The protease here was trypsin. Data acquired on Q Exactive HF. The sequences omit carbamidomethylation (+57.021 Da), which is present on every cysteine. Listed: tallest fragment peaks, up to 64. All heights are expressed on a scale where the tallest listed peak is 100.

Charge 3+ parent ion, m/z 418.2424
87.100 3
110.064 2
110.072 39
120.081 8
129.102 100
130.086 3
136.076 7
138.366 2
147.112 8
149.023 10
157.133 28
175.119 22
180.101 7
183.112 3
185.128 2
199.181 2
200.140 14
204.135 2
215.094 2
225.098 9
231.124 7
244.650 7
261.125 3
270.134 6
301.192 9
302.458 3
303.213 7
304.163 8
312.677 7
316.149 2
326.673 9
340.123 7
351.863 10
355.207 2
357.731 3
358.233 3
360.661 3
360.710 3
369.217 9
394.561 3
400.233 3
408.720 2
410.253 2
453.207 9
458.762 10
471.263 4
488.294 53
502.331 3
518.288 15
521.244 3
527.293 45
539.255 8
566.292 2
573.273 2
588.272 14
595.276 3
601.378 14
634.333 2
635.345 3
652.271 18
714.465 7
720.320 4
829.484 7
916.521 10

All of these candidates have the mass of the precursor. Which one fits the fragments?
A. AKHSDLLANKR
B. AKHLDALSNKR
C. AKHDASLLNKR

Answer: A, AKHSDLLANKR.

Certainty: near certain, 99%
Peak identities: y1 +R 175.119; y2 +K 303.213; y4 +AN 488.294; y4++ 244.650; y5 +L 601.378; y5++ 301.192; y6 +L 714.465; y6++ 357.731; y7 +D 829.484; y8 +S 916.521; y8++ 458.762; y9++ +H 527.293; y9+++ 351.863; y10+++ +K 394.561; b2 +AK 200.140; b5 +HSD 539.255; b5++ 270.134; b6++ +L 326.673; y3-NH3 400.233; y4-NH3 471.263; y9-H2O++ 518.288; b2-NH3 183.112; b5-H2O 521.244; b5-H2O++ 261.125; b6-H2O 634.333; internal LA-CO 157.133; internal LA 185.128; internal HS 225.098; internal SDL 316.149; internal HSD 340.123; internal HSDL 453.207; imm(H) 110.072